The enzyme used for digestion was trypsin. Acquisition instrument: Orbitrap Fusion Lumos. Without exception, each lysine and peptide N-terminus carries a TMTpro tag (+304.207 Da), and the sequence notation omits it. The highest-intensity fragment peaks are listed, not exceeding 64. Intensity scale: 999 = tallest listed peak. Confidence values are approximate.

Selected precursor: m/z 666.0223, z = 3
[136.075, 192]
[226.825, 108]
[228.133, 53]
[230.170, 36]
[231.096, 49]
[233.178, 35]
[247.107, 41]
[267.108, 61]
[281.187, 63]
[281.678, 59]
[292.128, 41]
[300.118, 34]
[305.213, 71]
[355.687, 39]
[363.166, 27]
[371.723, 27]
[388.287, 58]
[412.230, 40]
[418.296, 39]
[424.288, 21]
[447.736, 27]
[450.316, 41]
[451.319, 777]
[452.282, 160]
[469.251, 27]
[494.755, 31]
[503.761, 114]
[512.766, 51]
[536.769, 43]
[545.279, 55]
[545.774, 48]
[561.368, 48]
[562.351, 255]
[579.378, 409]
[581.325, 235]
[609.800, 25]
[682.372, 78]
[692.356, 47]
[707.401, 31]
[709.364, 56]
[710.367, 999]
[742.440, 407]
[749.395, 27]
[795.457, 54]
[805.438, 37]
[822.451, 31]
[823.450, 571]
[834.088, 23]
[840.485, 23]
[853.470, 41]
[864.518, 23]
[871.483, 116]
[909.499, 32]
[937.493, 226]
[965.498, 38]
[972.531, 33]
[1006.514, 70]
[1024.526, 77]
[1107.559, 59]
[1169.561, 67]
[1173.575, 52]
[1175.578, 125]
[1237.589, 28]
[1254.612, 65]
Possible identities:
  FEELNSTEYQK [0.99]
Mods: only the fixed ones | Chemical formula: C77[13C]14H140N16[15N]4O29 | Calculated mass: 1995.0446 Da | Mass error: +0.2 ppm | Share of listed intensity explained: 78% | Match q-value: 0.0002 | Observed mass: 1995.045 Da | Residues the ladder does not order: none
Ion assignments: b3 = 710.37 | y1 = 451.32 | b4 = 823.45 | y2 = 579.38 | y3 = 742.44 | y2-NH3 = 562.35 | b2 = 581.33 | b5 = 937.49 | Y immonium = 136.08 | b1 = 452.28 | y4 = 871.48 | a3 = 682.37 | b6 = 1024.53 | cleaved tag = 305.21 | b6-H2O = 1006.51 | b8 = 1254.61 | y2-NH3++ = 281.68 | b7-H2O = 1107.56 | a4 = 795.46 | LN internal = 228.13 | TE internal = 231.10 | y2-H2O = 561.37 | b3-H2O = 692.36 | y4-H2O = 853.47 | YQ internal = 292.13 | b4-H2O = 805.44 | y5 = 972.53 | a5 = 909.50 | b8-NH3 = 1237.59 | y3++ = 371.72 | a1 = 424.29